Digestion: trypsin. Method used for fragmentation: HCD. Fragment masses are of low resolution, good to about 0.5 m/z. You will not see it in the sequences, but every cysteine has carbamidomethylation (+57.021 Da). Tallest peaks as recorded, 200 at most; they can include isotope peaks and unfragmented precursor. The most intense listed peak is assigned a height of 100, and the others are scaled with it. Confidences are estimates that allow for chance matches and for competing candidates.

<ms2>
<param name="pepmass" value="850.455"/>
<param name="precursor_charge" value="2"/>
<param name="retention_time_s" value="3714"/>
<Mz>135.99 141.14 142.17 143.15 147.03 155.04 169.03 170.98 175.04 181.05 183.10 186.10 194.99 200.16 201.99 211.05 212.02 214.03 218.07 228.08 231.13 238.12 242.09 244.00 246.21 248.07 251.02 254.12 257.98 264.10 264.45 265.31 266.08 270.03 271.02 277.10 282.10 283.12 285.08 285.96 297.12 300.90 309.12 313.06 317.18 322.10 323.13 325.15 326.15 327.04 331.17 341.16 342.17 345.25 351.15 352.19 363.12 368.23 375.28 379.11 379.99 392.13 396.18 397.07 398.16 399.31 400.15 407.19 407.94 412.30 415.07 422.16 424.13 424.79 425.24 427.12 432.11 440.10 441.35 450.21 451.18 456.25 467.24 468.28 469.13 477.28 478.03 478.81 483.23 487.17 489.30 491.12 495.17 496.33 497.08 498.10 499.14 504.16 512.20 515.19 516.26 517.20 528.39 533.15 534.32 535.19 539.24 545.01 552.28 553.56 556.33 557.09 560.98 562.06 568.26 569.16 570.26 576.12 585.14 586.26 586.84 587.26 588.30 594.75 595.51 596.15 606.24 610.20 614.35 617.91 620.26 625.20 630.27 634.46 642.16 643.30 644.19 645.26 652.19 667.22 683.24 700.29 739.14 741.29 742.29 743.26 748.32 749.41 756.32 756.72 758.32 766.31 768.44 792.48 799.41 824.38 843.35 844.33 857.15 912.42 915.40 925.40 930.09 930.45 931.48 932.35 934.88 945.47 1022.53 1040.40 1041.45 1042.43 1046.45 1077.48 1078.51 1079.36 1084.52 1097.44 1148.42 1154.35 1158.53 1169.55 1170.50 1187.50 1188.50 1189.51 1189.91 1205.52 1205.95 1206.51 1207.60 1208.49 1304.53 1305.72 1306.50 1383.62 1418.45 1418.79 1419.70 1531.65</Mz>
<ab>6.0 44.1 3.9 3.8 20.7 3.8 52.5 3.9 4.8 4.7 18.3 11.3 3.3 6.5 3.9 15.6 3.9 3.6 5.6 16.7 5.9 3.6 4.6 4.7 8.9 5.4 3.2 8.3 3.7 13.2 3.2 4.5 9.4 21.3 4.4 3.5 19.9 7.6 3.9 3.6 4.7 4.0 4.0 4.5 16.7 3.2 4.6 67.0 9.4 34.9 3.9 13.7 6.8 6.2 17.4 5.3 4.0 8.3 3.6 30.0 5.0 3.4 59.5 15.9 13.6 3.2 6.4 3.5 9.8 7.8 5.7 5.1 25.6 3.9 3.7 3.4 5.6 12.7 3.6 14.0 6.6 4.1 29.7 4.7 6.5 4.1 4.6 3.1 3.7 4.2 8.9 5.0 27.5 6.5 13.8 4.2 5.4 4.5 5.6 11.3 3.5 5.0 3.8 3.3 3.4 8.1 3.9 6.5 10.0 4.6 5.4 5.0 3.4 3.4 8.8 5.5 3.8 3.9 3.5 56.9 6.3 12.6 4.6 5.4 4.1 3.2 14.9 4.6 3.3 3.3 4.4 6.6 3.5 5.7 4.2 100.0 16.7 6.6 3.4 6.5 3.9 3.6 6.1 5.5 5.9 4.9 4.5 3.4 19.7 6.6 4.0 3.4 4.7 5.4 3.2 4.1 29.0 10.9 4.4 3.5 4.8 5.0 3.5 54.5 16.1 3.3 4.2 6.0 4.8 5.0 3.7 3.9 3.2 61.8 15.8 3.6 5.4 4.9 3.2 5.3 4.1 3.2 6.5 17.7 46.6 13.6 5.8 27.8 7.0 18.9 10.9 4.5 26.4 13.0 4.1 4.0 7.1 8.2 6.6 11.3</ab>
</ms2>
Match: APLNVQFSSLGPGDAVK [99%]
PTMs: none; Monoisotopic mass: 1698.8941 Da; Share of listed intensity explained: 50%; Backbone bonds with an ion: 15 of 16; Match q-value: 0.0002
Explained peaks: 147.03 = y1; 246.21 = y2; 317.18 = y3; 432.11 = y4; 489.30 = y5; 586.26 = y6; 643.30 = y7; 756.32 = y8; 843.35 = y9; 930.45 = y10; 1077.48 = y11; 1205.52 = y12; 1304.53 = y13; 1418.79 = y14; 1531.65 = y15; 169.03 = b2; 282.10 = b3; 396.18 = b4; 495.17 = b5; 1383.62 = b14; 228.08 = y2-H2O; 568.26 = y6-H2O; 912.42 = y10-H2O; 1187.50 = y12-H2O; 1188.50 = y12-NH3; 264.10 = b3-H2O; 379.11 = b4-NH3; 477.28 = b5-H2O; 606.24 = b6-NH3; 1097.44 = b11-NH3; 141.14 = a2; 254.12 = a3; 368.23 = a4; 467.24 = a5; 379.99 = b4-NH3 isotope; 397.07 = b4 isotope; 496.33 = b5 isotope; 644.19 = y7 isotope; 844.33 = y9 isotope; 931.48 = y10 isotope; 1078.51 = y11 isotope; 1189.51 = y12-NH3 isotope; 1305.72 = y13 isotope; 1419.70 = y14 isotope